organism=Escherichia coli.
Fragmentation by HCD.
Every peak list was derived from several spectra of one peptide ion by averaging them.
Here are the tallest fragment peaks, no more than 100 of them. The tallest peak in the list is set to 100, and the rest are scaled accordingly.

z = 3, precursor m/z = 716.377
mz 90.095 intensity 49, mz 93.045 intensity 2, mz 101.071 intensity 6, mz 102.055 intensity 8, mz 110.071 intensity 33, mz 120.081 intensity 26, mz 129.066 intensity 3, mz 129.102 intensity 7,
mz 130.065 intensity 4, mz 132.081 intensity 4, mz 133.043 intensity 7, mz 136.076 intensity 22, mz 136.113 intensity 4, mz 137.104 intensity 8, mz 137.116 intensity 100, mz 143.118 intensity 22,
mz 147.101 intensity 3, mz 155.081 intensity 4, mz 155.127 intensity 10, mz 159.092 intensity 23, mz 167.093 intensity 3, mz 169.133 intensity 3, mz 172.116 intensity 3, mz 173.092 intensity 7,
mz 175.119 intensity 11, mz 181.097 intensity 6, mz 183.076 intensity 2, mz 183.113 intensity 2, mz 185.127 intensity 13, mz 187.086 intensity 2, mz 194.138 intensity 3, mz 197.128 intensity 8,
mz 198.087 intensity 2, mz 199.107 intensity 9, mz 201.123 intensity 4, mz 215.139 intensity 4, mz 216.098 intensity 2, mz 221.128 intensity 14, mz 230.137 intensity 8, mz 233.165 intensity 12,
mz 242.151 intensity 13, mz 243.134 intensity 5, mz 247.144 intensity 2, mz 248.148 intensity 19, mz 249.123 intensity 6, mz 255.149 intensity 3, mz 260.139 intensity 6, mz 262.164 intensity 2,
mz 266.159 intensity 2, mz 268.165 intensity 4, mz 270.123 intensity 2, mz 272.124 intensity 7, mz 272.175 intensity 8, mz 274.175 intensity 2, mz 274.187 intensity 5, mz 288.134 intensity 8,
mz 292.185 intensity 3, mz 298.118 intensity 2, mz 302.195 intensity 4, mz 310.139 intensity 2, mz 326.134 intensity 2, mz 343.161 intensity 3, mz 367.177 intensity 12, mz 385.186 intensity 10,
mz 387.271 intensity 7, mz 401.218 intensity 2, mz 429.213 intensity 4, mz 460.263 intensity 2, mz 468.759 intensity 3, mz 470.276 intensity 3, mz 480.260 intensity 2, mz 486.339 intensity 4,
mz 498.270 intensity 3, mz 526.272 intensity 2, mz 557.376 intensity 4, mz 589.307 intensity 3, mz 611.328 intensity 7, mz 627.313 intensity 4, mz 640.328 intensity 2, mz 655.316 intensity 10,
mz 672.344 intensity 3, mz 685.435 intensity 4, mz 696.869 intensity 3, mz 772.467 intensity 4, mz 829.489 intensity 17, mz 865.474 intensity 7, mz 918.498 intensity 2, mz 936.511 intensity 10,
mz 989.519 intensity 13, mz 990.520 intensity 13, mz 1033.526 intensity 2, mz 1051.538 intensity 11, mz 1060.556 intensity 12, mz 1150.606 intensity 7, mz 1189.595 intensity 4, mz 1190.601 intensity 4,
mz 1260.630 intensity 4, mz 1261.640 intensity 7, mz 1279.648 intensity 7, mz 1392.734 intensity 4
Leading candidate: QFAAYK(+8)AVAEAC(cam)GSQAVIVR
Match confidence: 98%
Mods: a heavy SILAC label on K6 and carbamidomethylation on C12
Chemical formula: C88[13C]6H151N25[15N]2O28S
Calculated monoisotopic mass: 2146.1085 Da
Intensity explained: 25%
Bonds covered: 12 of 19
Protein: Phosphoenolpyruvate-protein phosphotransferase (ptsI, P08839)
Location: 313-332
Species: Escherichia coli
Order not fixed by the main ion series: Q1-V8
Identified fragments:
101.071	a1
102.055	imm. E
120.081	imm. F
133.043	imm. C(cam)
136.076	imm. Y
175.119	y1
194.138	y3^2
242.151	int(AVA)
272.124	int(AEA)
274.187	y2
387.271	y3
486.339	y4
557.376	y5
685.435	y6
772.467	y7
829.489	y8
989.519	y9
990.520	y9 iso1
1060.556	y10
1189.595	y11
1190.601	y11 iso1
1260.630	y12